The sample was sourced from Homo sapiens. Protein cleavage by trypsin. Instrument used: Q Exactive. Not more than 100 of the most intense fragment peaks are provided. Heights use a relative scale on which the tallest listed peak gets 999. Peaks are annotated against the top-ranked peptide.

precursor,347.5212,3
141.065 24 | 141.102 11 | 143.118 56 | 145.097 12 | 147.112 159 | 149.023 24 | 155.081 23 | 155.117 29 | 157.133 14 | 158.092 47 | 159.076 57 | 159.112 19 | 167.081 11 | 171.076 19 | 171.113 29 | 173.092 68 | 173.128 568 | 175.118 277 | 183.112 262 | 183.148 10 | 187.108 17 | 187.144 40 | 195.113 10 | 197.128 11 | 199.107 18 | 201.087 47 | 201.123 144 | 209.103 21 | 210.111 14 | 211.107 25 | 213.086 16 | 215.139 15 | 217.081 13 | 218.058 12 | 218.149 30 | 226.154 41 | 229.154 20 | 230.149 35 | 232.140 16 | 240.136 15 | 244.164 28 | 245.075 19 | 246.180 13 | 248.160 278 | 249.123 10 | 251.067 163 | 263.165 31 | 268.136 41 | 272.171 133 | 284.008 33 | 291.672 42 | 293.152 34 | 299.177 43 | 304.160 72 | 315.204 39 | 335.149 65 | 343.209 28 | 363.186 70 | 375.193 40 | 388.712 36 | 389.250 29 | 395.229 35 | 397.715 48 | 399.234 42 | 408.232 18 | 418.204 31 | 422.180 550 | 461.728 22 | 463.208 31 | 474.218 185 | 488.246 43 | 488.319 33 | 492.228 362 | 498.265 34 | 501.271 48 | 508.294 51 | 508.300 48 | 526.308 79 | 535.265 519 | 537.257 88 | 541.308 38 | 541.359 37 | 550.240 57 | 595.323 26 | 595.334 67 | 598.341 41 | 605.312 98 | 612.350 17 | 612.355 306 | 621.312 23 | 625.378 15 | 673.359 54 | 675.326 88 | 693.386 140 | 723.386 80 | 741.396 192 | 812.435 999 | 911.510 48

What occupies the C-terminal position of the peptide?
It is arginine (R).

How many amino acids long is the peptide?
9 residues.

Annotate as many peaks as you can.
y1-NH3+ (158.092), y1+ (175.118), a2+ (201.123), b2-H2O+ (211.107), y4++ (263.165), y2+ (272.171), y7-H2O++ (397.715), y4-NH3+ (508.300), y5-NH3+ (595.334), y5+ (612.355), y6-H2O+ (723.386), y6+ (741.396), y7+ (812.435), y8+ (911.510)

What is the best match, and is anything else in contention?
EVAESPRPR, 0.99